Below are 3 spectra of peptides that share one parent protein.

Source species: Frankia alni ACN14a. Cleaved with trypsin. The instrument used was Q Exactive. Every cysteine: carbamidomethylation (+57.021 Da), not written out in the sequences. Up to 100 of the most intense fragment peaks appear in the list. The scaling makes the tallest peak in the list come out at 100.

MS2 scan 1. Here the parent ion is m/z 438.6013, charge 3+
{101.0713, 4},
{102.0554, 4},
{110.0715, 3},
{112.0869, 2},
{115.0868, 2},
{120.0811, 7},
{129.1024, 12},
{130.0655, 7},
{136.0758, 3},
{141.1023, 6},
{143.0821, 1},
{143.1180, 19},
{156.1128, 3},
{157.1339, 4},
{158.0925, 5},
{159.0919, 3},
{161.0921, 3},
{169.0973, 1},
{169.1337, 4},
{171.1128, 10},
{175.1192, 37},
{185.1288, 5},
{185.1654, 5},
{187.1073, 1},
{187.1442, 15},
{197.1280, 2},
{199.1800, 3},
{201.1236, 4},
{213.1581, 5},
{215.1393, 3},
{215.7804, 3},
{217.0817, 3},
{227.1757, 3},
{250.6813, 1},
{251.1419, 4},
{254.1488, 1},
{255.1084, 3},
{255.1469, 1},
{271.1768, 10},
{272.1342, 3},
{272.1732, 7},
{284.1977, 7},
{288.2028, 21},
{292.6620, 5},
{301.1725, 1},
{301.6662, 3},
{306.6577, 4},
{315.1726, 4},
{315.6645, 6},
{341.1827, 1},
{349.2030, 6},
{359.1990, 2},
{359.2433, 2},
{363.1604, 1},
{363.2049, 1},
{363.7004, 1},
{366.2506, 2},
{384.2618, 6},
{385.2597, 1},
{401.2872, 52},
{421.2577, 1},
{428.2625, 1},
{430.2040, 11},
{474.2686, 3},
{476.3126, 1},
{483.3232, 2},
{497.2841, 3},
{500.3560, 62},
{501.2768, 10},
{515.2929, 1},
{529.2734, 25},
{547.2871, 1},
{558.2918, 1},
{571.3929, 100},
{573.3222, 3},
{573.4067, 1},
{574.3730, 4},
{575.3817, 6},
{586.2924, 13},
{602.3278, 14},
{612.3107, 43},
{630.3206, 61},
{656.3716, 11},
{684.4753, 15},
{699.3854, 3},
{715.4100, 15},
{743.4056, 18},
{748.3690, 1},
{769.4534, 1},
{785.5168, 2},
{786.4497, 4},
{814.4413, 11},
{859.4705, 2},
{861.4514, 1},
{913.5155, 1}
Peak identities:
mz,ion
175.12,y1 +R
288.20,y2 +L
401.29,y3 +L
500.36,y4 +V
250.68,y4²⁺
571.39,y5 +A
684.48,y6 +I
785.52,y7 +T
272.13,b2 +DR
430.20,b4 +TG
529.27,b5 +V
630.32,b6 +T
315.66,b6²⁺
743.41,b7 +I
814.44,b8 +A
913.52,b9 +V
158.09,y1-NH3
271.18,y2-NH3
384.26,y3-NH3
255.11,b2-NH3
612.31,b6-H2O
306.66,b6-H2O²⁺
363.20,b7-H2O²⁺
501.28,a5
602.33,a6
715.41,a7
786.45,a8
143.12,int. AV-CO
157.13,int. IA-CO
171.11,int. AV
185.13,int. IA
185.17,int. VL-CO
187.14,int. TI-CO
197.13,int. TI-H2O
199.18,int. LL-CO
201.12,int. VT
213.16,int. VL
215.14,int. TI
227.18,int. LL
284.20,int. IAV
112.09,Imm-R-NH3
Peptide: DRTGVTIAVLLR
Confidence: very strong, 99%

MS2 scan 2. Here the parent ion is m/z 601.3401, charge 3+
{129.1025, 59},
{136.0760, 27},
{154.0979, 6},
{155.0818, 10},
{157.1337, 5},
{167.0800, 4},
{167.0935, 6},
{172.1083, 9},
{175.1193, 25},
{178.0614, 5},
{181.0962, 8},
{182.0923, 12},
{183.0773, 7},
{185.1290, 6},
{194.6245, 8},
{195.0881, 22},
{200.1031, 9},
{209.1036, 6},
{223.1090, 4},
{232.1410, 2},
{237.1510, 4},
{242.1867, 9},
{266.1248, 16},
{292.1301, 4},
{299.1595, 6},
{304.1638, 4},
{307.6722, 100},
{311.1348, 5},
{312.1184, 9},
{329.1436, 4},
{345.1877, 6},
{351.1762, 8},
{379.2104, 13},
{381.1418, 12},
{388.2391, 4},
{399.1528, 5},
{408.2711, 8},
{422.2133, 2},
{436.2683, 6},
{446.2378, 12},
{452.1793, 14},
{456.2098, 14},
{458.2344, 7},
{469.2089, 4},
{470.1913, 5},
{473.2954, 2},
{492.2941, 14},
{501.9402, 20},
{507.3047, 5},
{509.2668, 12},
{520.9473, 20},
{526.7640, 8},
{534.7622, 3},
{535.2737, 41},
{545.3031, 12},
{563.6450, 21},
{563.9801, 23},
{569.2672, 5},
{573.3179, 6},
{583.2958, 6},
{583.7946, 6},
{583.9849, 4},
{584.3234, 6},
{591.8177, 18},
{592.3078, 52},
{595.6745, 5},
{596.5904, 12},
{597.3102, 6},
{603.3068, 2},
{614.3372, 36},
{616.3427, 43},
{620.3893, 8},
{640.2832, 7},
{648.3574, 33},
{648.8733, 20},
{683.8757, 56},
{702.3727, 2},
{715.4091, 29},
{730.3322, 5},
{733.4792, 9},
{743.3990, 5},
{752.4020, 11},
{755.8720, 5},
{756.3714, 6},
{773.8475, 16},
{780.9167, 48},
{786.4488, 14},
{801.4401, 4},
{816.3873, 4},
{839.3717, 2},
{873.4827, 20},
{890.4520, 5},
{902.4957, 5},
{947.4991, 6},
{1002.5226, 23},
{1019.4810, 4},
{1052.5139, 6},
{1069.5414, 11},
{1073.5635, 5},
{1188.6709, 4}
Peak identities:
mz,ion
175.12,y1 +R
232.14,y2 +G
388.24,y3 +R
194.62,y3²⁺
614.34,y5 +PE
307.67,y5²⁺
458.23,y8²⁺ +VSD
1069.54,y10 +PG
535.27,y10²⁺
591.82,y11²⁺ +L
648.36,y12²⁺ +L
683.88,y13²⁺ +A
752.40,y14²⁺ +H
501.94,y14³⁺
780.92,y15²⁺ +G
520.95,y15³⁺
563.65,y16³⁺ +K
242.19,b2 +LK
436.27,b4 +GH
507.30,b5 +A
620.39,b6 +L
733.48,b7 +L
1188.67,b12
597.31,y5-NH3
299.16,y5-NH3²⁺
1052.51,y10-NH3
526.76,y10-NH3²⁺
743.40,y14-H2O²⁺
408.27,a4
266.12,int. GHA
379.21,int. GHAL
456.21,int. PGVSD
563.98,y16³⁺ M+1
Peptide: LKGHALLPGVSDPERGR
Confidence: very strong, 99%

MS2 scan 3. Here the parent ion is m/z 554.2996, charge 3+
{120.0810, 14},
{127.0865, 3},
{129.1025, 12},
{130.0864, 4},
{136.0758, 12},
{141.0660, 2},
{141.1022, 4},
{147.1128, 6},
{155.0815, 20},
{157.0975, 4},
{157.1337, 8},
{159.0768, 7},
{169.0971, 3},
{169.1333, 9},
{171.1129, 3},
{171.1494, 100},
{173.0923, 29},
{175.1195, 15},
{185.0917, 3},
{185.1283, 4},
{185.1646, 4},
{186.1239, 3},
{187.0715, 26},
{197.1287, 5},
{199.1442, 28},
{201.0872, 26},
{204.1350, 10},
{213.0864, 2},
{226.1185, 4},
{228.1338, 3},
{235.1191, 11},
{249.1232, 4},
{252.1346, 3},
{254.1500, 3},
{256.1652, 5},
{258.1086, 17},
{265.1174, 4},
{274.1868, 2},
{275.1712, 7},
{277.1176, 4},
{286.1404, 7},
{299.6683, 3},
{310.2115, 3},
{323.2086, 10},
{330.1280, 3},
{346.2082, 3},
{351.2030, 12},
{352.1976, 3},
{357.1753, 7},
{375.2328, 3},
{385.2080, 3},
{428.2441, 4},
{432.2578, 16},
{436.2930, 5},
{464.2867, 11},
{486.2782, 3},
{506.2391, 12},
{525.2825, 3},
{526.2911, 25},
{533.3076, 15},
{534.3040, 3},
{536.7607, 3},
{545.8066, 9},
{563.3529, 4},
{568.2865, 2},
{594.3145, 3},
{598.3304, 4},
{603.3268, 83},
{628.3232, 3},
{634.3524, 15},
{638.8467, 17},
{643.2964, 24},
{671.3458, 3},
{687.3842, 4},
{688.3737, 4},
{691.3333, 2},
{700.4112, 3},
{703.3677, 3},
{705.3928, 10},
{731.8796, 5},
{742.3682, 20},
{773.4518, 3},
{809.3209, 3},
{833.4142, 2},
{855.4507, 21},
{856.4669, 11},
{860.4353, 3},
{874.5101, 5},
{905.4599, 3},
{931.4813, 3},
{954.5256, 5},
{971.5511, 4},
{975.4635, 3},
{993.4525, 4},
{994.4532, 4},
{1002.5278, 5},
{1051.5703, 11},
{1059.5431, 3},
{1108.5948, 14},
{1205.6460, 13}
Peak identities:
mz,ion
147.11,y1 +K
204.14,y2 +G
275.17,y3 +A
346.21,y4 +A
506.24,y5 +C
643.30,y6 +H
742.37,y7 +V
855.45,y8 +L
954.53,y9 +V
1051.57,y10 +P
526.29,y10²⁺
1108.59,y11 +G
1205.65,y12 +P
603.33,y12²⁺
638.85,y13²⁺ +A
703.37,y14²⁺ +E
731.88,y15²⁺ +G
199.14,b2 +VV
256.17,b3 +G
385.21,b4 +E
129.10,y1-H2O
130.09,y1-NH3
186.12,y2-H2O
171.15,a2
127.09,int. PG-CO
141.10,int. AP-CO
155.08,int. PG
157.10,int. VG
159.08,int. GE-CO
169.10,int. AP
169.13,int. PV-CO
173.09,int. EA-CO
187.07,int. GE
197.13,int. PV
201.09,int. EA
226.12,int. APG
252.13,int. PGP
254.15,int. GPV
258.11,int. GEA
286.14,int. VGE
310.21,int. PVL
351.20,int. PGPV
357.18,int. VGEA
464.29,int. PGPVL
563.35,int. PGPVLV
Peptide: VVGEAPGPVLVHCAAGK
Confidence: very strong, 99%

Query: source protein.
Tyrosine specific protein phosphatase (FRAAL1993, Q0RP91).

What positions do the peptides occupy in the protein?
VVGEAPGPVLVHCAAGK (146-162), DRTGVTIAVLLR (163-174), LKGHALLPGVSDPERGR (201-217).

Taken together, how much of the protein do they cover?
A total of 46 of 264 residues (17%).